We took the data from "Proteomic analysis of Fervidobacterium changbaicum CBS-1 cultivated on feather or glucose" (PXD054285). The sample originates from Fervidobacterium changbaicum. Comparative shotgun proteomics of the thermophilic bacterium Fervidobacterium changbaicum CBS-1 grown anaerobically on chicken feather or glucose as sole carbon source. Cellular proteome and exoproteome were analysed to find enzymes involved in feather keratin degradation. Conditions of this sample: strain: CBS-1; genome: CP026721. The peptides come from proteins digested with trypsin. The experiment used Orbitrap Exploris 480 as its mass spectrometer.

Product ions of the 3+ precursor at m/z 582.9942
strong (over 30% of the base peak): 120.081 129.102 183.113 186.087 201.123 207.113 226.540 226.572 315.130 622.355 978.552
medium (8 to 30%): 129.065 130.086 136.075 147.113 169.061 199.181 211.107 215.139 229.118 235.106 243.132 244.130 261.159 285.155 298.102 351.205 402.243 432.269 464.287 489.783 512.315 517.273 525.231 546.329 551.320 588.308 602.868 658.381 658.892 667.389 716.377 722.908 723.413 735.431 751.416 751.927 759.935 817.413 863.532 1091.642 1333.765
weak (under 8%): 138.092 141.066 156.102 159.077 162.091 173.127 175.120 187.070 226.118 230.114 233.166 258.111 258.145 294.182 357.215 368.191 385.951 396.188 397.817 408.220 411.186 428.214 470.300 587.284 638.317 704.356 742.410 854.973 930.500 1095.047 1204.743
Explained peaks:
147.113 → y(1)+ +K
294.182 → y(2)+ +F
351.205 → y(3)+ +G
464.287 → y(4)+ +I
551.320 → y(5)+ +S
622.355 → y(6)+ +A
735.431 → y(7)+ +L
863.532 → y(8)+ +K
432.269 → y(8)++
978.552 → y(9)+ +D
489.783 → y(9)++
1091.642 → y(10)+ +I
546.329 → y(10)++
1204.743 → y(11)+ +I
602.868 → y(11)++
1333.765 → y(12)+ +E
667.389 → y(12)++
759.935 → y(14)++ +GQ
229.118 → b(2)+ +EV
129.102 → y(1)-H2O+
130.086 → y(1)-NH3+
658.381 → y(12)-H2O++
722.908 → y(13)-NH3++
751.416 → y(14)-NH3++
211.107 → b(2)-H2O+
396.188 → b(4)-H2O+
525.231 → b(5)-H2O+
638.317 → b(6)-H2O+
201.123 → a(2)+
258.145 → a(3)+
141.066 → internal AS-H2O
159.077 → internal AS
186.087 → internal GQ
215.139 → internal EI-CO
230.114 → internal QE-CO
243.132 → internal EI
244.130 → internal DK
258.111 → internal QE
285.155 → internal VGQ
315.130 → internal GQE
357.215 → internal IDK
428.214 → internal GQEI
470.300 → internal IIDK
120.081 → immonium F
723.413 → y(13)-NH3++ isotope
Shortlist:
#1 EVGQEIIDKLASIGFK [99%]
PTMs: none | Chemical formula: C79H131N19O25 | Precursor error: +2.5 ppm | Intensity explained: 61% | Bond coverage: 13 of 15 | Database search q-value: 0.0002 | Organism: Fervidobacterium changbaicum | Neutral mass: 1745.961 Da